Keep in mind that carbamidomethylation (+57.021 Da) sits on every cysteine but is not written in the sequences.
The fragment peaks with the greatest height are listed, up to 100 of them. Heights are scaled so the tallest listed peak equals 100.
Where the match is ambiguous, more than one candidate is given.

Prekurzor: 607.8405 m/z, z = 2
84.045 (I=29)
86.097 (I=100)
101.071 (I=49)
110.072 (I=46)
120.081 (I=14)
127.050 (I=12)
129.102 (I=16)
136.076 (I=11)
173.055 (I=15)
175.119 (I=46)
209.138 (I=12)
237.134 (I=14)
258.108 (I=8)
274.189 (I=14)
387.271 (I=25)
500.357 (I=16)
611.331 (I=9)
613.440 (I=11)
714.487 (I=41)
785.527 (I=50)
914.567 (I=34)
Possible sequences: {"GDQEATLILVR": "very high"}
Precursor mass error: -0.2 ppm
Share of listed intensity explained: 77%
Bond coverage: 9 of 10
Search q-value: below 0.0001
Order not shown by the fragments: G1-D2
Labelled peaks:
175.119 → y1+ +R
274.189 → y2+ +V
387.271 → y3+ +L
500.357 → y4+ +I
613.440 → y5+ +L
714.487 → y6+ +T
785.527 → y7+ +A
914.567 → y8+ +E
173.055 → b2+ +GD
258.108 → int. QE
84.045 → immonium E-H2O
86.097 → immonium L/I
101.071 → immonium Q

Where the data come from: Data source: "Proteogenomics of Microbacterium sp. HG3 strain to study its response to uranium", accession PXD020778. This sample is of Microbacterium sp. origin. Conditions of this sample: strain: HG3. The digestion used trypsin. Instrument of acquisition: Q Exactive HF.